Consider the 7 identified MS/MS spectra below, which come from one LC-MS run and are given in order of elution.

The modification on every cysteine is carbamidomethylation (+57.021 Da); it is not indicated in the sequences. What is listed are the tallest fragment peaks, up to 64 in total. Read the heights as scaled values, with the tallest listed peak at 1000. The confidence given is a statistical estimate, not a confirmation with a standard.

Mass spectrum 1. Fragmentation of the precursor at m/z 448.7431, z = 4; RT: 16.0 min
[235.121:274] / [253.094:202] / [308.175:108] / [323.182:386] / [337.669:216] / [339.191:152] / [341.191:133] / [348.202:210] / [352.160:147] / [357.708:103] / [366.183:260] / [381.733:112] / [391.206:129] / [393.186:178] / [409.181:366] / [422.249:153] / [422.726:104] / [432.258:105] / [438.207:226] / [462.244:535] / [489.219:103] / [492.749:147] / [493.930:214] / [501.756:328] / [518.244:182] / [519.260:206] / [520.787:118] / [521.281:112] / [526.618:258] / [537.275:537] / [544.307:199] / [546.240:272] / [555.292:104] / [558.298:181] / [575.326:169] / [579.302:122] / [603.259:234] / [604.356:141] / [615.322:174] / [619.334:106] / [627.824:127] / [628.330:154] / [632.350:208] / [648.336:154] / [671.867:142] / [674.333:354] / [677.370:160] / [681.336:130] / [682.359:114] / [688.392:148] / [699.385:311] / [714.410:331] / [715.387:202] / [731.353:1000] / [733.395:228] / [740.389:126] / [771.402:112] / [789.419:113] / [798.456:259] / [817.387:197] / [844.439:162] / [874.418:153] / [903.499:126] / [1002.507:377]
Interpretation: IEGTTSLDGKLNLKM[+15.9949]R
Confidence: good, 90%
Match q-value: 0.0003
Order not shown by the fragments: I1-D8, K14-R16
Annotation:
1002.507	b10
501.756	b10++
817.387	b8
558.298	b11++
615.322	b12++
677.370	y5
874.418	b9
339.191	y5++
492.749	b10-H2O++
671.867	b13++

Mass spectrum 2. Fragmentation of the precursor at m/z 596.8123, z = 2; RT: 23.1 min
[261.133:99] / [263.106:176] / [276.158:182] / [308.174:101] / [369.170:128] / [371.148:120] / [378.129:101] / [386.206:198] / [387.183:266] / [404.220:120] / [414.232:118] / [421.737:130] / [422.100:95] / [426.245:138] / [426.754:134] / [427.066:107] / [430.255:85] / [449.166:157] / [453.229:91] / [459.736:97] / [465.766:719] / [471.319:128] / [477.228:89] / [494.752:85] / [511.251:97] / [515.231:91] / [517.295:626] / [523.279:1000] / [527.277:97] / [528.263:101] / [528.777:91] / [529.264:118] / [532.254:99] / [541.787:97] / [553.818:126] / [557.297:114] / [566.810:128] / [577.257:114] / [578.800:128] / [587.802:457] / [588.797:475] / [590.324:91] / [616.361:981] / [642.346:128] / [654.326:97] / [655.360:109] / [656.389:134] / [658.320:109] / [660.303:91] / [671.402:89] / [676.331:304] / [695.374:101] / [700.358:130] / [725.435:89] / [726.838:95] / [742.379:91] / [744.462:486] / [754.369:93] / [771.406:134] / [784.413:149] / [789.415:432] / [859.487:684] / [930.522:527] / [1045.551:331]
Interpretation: FDADKVLQEK
Confidence: firm, 99%
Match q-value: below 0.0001
Order not shown by the fragments: E9-K10
Annotation:
523.279	y9++
616.361	y5
465.766	y8++
859.487	y7
517.295	y4
930.522	y8
744.462	y6
587.802	parent-H2O++
789.415	b7
1045.551	y9
676.331	b6
387.183	y3-NH3
386.206	y3-H2O
276.158	y2
263.106	b2
449.166	b4
771.406	b7-H2O
421.737	y7-NH3++
404.220	y3
414.232	int(ADKV)
577.257	b5
658.320	b6-H2O

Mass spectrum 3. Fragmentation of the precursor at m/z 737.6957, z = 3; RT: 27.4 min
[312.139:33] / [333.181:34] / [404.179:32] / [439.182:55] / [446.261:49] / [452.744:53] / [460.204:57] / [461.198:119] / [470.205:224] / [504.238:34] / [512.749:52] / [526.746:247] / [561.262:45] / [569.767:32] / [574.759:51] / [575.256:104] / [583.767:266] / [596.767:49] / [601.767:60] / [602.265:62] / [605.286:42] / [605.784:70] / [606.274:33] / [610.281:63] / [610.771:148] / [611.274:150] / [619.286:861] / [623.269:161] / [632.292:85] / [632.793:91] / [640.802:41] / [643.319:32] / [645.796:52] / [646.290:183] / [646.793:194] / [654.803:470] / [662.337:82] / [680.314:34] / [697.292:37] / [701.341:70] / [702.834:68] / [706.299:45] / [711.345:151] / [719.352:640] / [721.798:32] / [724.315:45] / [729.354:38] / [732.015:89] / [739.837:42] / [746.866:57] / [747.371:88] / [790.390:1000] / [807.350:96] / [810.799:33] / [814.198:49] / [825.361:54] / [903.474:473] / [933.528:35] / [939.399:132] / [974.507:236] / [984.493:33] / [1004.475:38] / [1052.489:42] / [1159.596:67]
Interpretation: HHNAYTTNLNAAIAGTDLEGK
Confidence: firm, 99%
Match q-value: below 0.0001
Order not shown by the fragments: H1-A4, T16-D17, G20-K21
Annotation:
790.390	y8
619.286	b11++
719.352	y7
903.474	y9
654.803	b12++
583.767	b10++
526.746	b9++
974.507	y10
470.205	b8++
646.793	b12-NH3++ iso1
646.290	b12-NH3++
623.269	b5
711.345	b13++
611.274	b11-NH3++ iso1
610.771	b11-NH3++
939.399	b8
461.198	b8-H2O++
575.256	b10-NH3++
807.350	b7-H2O
732.015	parent-NH3+++
747.371	b14++ iso1
662.337	y6
701.341	y7-H2O
702.834	b13-NH3++
1159.596	y12
610.281	b11-H2O++
460.204	b4
746.866	b14++
825.361	b7
645.796	b12-H2O++
574.759	b10-H2O++
446.261	y4
706.299	b6-H2O
724.315	b6
1052.489	b9
1004.475	b19++
333.181	y3
312.139	b5++
404.179	b7-H2O++

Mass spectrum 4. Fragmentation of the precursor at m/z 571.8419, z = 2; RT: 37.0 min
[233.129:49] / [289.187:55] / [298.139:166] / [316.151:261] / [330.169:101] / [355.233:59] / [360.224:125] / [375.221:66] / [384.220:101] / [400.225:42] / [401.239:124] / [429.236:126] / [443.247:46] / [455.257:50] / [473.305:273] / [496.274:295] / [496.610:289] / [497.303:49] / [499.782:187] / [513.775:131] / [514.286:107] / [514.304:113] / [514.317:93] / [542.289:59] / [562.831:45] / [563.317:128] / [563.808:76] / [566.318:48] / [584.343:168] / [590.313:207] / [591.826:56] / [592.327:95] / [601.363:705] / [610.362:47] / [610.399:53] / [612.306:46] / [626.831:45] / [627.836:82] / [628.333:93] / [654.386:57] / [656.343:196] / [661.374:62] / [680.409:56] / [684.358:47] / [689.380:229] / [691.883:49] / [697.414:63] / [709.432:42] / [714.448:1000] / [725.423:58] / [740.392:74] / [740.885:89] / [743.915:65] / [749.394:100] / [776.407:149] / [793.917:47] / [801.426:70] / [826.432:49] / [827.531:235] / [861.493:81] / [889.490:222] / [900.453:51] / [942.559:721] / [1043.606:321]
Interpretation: VTDLLQLAAAK
Confidence: firm, 99%
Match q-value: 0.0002
Order not shown by the fragments: A9-K11
Annotation:
714.448	y7
942.559	y9
601.363	y6
1043.606	y10
473.305	y5
316.151	b3
827.531	y8
584.343	y6-NH3
298.139	b3-H2O
429.236	b4
360.224	y4
401.239	a4
697.414	y7-NH3
355.233	int(LLQ)
289.187	y3
443.247	int(TDLL)
562.831	parent-H2O++
Likely interfering peptide: IDFRPFIHVEGVSAK, charge 3, m/z 572.31; its peaks: y6 590.313, y7 689.380, b6 776.407, b7 889.490

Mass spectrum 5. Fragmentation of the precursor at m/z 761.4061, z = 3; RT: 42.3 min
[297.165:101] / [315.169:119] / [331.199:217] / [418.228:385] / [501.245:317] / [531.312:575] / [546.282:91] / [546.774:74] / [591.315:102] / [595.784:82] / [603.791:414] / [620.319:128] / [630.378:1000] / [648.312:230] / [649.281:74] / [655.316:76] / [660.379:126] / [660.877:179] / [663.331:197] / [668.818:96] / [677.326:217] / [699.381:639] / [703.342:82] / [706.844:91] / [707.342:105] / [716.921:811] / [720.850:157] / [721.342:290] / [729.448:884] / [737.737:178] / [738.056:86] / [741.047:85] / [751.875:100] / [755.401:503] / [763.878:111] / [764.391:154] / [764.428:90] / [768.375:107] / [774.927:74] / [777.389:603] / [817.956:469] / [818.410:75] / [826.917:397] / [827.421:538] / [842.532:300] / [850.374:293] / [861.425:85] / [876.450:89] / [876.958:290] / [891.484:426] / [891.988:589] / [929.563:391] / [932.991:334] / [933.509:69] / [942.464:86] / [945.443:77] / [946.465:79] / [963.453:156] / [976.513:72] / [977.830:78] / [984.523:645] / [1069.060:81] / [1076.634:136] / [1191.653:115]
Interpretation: ADKWFSDLKDFSLVVISPSK
Confidence: firm, 99%
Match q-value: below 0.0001
Order not shown by the fragments: A1-D2, S6-D7, P18-K20
Annotation:
630.378	y6
729.448	y7
716.921	y13++
984.523	y17++
699.381	y18+++
777.389	b13++
891.988	y16++ iso1
531.312	y5
827.421	b14++ iso1
755.401	parent-H2O+++
817.956	y15++
891.484	y16++
603.791	b10++
826.917	b14++
929.563	y9
418.228	y4
932.991	b16++
501.245	b4
842.532	y8
850.374	b7
648.312	b5
331.199	y3
677.326	b11++
660.877	y12++ iso1
963.453	b8
1076.634	y10
620.319	a5
660.379	y12++
315.169	b3
1191.653	y11
768.375	b13-H2O++
668.818	b11-NH3++
546.282	b9++
876.450	b15++
945.443	b8-H2O
818.410	b14-NH3++
976.513	b17++

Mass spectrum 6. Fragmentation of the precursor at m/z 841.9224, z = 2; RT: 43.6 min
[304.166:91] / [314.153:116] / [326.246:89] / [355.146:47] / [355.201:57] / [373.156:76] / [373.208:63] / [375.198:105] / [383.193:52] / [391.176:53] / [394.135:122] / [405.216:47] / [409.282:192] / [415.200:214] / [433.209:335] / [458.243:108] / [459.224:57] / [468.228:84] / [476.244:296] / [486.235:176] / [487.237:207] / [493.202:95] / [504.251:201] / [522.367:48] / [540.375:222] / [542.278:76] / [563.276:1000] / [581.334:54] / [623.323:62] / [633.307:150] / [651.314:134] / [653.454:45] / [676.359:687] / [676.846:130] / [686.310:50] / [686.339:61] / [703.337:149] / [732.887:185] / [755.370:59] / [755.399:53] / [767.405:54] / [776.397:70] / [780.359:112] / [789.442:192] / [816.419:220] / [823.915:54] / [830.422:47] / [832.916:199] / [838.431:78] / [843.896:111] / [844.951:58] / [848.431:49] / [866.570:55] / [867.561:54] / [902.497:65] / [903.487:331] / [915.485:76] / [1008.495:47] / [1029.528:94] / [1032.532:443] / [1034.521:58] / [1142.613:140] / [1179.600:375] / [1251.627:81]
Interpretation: MSITAFENLISTAER
Confidence: firm, 99%
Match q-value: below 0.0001
Order not shown by the fragments: I3-T4, E14-R15
Annotation:
563.276	y5
676.359	y6
1032.532	y9
1179.600	y10
433.209	b4
903.487	y8
476.244	y4
415.200	b4-H2O
504.251	b5
832.916	parent-H2O++
789.442	y7
732.887	y13++
486.235	b5-H2O
633.307	b6-H2O
651.314	b6
314.153	b3-H2O
780.359	b7
375.198	y3
304.166	y2
776.397	y14++
373.208	int(SITA)
623.323	a6
459.224	y4-NH3
767.405	y14-H2O++
405.216	a4
Likely interfering peptide: IIVTLLNVLEQNNAK, charge 2, m/z 841.49; its peaks: b3 326.246, b5 540.375, b6 653.454, y6 703.337, y7 816.419, b8 866.570, y8 915.485, y9 1029.528, y10 1142.613

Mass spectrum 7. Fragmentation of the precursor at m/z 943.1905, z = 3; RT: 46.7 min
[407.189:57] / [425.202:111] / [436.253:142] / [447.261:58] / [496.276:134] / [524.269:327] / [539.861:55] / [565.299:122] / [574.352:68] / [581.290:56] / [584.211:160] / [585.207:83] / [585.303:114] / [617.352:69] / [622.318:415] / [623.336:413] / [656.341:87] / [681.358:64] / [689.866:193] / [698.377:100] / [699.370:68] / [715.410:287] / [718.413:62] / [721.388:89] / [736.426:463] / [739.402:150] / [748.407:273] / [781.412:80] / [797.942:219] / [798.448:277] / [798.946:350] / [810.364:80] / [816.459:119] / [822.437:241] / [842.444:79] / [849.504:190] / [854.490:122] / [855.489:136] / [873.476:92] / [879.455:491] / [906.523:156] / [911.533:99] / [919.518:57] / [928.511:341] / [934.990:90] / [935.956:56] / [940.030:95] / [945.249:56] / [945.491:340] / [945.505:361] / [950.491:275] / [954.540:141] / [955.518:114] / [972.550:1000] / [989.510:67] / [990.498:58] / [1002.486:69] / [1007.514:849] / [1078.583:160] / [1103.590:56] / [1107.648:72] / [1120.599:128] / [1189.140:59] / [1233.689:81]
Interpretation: GLLFGNITGVPPTEVVILGAGTVGEFAAK
Confidence: firm, 99%
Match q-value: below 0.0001
Order not shown by the fragments: G1-I7, P11-V16, F26-K29
Annotation:
972.550	b10
1007.514	y11
879.455	y9
622.318	y6
623.336	int(PPTEVV)
928.511	y19++
524.269	int(PPTEV)
715.410	b7
798.448	b8-H2O
950.491	y10
822.437	y8
436.253	y4
954.540	b10-H2O
1120.599	y12
565.299	y5
816.459	b8
585.303	b6-NH3
955.518	b10-NH3
425.202	int(PPTE)
698.377	b7-NH3
873.476	b9
721.388	y7
1233.689	y13
617.352	y13++
989.510	y11-H2O
990.498	y11-NH3

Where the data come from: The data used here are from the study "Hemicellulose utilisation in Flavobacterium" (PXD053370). Sample species: Flavobacterium sp. F52. Peptides were generated by digestion with trypsin. For these measurements the instrument was Orbitrap Fusion.